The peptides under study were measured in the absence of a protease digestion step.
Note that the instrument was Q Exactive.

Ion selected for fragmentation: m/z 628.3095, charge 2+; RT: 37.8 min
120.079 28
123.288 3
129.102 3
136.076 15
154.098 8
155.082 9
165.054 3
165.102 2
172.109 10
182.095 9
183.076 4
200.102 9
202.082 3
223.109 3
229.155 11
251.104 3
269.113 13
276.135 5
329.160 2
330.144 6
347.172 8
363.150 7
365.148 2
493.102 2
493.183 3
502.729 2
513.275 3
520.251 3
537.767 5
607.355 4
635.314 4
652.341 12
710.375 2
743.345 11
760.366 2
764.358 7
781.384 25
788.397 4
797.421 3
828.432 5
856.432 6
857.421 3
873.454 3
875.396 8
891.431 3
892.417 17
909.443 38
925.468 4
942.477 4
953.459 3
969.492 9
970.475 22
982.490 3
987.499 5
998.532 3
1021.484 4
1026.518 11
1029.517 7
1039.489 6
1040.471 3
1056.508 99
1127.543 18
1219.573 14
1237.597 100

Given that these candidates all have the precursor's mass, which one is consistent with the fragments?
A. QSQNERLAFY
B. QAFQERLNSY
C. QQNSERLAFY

Choice B (QAFQERLNSY). The counts of b and y ions that match are 5 for A, 12 for B and 5 for C.

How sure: very strong, 99%
Labelled peaks:
120.08,Imm-F
136.08,Imm-Y
172.11,a2
182.10,b2-18
183.08,b2-17
200.10,b2
202.08,int(NS)
251.10,y2-18
269.11,y2
276.14,int(FQ)
329.16,b3-18
330.14,b3-17
347.17,b3
365.15,y3-18
513.28,int(ERLN)
520.25,y8-17^2
537.77,b9^2
635.31,y5-17
652.34,y5
743.35,b6-17
760.37,b6
764.36,y6-17
781.38,y6
856.43,b7-17
873.45,b7
891.43,y7-18
892.42,y7-17
909.44,y7
969.49,b8-18
970.48,b8-17
987.50,b8
1039.49,y8-17
1056.51,y8
1127.54,y9